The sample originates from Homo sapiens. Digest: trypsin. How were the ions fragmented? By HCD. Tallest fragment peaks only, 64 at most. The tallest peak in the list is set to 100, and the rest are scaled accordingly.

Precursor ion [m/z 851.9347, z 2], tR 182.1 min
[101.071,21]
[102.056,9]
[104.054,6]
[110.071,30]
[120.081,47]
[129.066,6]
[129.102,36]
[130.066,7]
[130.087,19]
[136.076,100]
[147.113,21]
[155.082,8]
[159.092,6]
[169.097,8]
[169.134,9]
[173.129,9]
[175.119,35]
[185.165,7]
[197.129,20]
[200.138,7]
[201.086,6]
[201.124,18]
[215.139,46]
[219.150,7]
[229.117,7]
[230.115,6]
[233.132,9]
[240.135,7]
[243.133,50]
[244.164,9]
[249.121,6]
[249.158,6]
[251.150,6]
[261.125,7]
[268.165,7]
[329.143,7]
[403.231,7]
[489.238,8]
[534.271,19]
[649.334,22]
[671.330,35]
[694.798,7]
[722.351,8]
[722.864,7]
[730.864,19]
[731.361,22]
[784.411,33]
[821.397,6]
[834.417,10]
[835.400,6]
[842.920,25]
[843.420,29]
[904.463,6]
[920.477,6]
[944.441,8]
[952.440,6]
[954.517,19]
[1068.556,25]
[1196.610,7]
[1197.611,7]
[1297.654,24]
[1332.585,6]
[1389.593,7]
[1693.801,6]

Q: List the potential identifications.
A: ELYTQNGILHMLDR
Conf.: 99%

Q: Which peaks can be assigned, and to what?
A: 136.076 imm(Y); 243.133 b2; 215.139 a2; 671.330 y5; 175.119 y1; 784.411 y6; 110.071 imm(H); 843.420 precursor-NH3++; 1068.556 y9; 842.920 precursor-H2O++; 1297.654 y11; 649.334 y11++; 731.361 y12++ iso1; 101.071 imm(Q); 534.271 y4; 730.864 y12++; 954.517 y8; 201.124 internal-LD-CO; 102.056 a1; 722.351 y12-NH3++; 489.238 b4-H2O; 229.117 internal-LD; 1197.611 y10 iso1; 1196.610 y10; 403.231 y3; 230.115 internal-TQ; 251.150 internal-LH; 104.054 imm(M)

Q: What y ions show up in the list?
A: y1, y3, y4, y5, y6, y8, y9, y10, y11 and y12.

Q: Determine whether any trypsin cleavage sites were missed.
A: None.

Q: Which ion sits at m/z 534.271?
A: The ion at m/z 534.271 is y4, corresponding to the last 4 residues (MLDR), charge 1+.

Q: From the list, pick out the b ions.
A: b2.